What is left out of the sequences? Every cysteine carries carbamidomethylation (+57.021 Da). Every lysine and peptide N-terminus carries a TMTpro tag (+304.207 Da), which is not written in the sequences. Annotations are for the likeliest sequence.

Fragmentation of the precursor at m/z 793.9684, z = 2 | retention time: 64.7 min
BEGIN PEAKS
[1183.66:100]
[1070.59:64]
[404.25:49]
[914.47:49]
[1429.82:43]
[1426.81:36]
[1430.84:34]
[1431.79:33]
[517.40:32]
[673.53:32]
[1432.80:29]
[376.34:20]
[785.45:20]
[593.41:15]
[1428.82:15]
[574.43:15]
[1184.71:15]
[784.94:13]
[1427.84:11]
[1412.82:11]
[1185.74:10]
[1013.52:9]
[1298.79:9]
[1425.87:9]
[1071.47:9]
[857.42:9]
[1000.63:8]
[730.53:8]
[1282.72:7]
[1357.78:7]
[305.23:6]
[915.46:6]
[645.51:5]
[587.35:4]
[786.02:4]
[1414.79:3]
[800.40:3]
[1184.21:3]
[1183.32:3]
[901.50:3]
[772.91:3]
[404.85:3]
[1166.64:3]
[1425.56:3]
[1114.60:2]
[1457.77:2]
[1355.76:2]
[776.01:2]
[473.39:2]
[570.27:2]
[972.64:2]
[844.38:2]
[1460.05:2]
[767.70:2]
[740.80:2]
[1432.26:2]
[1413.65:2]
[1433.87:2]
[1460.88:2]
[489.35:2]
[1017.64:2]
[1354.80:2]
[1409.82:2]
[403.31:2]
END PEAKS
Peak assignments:
1183.66,y13
1070.59,y12
404.25,b1
914.47,y10
517.40,b2
673.53,b4
376.34,a1
574.43,b3
784.94,p-H2O++
1412.82,b13
1185.74,b11
1013.52,y11
1298.79,b12
1071.47,y12 13C
857.42,y9
1000.63,b9
730.53,b5
915.46,y10 13C
645.51,a4
587.35,y5
800.40,y8
901.50,b8
1166.64,y13-NH3
1114.60,b10
473.39,y4
570.27,y5-NH3
972.64,a9
844.38,b7
1413.65,b13 13C
489.35,a2
Potential peptides:
1. VIGVGGGGVNAINR [firm, 99%]
Calculated mass: 1585.9225 Da
Precursor error: -0.1 ppm
Matched intensity: 60%
Bond coverage: 13 of 13
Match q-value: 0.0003
Protein: Cell division protein FtsZ (ftsZ, A0A291Q5K3)
Protein positions: 13-26
Precursor neutral mass: 1585.922 Da

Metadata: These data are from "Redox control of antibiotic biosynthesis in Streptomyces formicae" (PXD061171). The material is from Streptomyces formicae. Recorded for this sample: material: whole-cell biomass; medium: SFM agar; time: 5 days growth. Cleaved with trypsin. The mass spectrometer used was Orbitrap Eclipse, with CID as the fragmentation method. The fragment scans are low resolution (about ±0.5 m/z).